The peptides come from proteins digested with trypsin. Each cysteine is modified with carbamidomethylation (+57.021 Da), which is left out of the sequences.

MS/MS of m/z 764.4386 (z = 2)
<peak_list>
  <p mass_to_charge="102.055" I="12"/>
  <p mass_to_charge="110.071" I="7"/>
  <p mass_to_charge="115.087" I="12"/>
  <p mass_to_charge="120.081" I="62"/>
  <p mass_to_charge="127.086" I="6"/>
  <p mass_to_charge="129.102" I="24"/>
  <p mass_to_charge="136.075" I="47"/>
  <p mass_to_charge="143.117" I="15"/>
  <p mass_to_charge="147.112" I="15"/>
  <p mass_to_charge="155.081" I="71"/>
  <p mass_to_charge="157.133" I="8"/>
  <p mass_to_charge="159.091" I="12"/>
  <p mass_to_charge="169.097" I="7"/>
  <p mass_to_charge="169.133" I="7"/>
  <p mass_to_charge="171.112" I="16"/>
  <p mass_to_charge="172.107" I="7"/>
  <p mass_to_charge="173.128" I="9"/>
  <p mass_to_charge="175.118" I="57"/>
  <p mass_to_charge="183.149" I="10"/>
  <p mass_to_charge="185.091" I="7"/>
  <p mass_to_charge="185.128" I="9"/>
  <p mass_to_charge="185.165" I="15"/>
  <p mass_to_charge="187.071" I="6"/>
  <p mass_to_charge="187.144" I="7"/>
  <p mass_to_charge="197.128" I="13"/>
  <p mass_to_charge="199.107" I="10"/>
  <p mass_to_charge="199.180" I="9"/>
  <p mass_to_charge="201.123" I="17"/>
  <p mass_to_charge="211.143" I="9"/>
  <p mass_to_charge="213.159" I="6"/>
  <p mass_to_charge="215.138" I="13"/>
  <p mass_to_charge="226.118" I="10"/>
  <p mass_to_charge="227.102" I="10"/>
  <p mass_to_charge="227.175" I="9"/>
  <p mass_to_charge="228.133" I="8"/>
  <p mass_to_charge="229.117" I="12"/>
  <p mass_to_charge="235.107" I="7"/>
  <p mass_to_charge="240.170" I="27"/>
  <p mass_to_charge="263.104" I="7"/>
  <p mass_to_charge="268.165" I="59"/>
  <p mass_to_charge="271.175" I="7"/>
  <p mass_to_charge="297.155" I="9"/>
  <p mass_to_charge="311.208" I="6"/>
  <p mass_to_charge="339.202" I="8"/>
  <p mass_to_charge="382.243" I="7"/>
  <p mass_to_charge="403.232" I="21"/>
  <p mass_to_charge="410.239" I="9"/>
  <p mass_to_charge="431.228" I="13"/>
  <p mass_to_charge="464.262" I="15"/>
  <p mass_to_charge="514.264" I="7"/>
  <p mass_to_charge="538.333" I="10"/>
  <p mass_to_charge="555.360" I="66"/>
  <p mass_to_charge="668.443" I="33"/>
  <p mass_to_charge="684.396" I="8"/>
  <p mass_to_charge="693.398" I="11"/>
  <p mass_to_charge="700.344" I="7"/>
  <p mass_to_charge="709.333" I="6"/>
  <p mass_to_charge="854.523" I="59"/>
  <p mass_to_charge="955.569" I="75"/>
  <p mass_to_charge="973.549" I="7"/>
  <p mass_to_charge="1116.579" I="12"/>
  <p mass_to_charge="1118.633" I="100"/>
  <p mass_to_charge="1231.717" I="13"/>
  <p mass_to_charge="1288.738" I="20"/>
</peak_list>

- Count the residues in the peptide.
  Number of residues: 14.

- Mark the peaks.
  y1 175.118
y5 555.360
y6 668.443
y7 854.523
y8 955.569
y9 1118.633
y10 1231.717
y11 1288.738
y12^2 693.398
b4 297.155
b5 410.239
y2-17 271.175
y5-17 538.333
y12-18^2 684.396
a2 115.087
a5 382.243
int(PG-28) 127.086
int(GI-28) 143.117
int(PG) 155.081
int(AP) 169.097
int(GI) 171.112
int(LP-28) 183.149
int(LP) 211.143
int(APG) 226.118
int(PGI) 268.165
int(APGI) 339.202
int(PGIY) 431.228
Imm-Y 136.075
Imm-W 159.091

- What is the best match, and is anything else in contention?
  AAPGIYTWLPLGLR 0.99

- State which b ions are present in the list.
  b4 and b5.

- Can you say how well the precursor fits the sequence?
  The deviation from the calculated m/z of 764.4377 is +1.1 ppm.

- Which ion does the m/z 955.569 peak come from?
  The peak at m/z 955.569 is assigned to y8, which represents the last 8 residues (TWLPLGLR), charge 1+.

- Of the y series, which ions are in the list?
  y1, y5, y6, y7, y8, y9, y10, y11 and y12.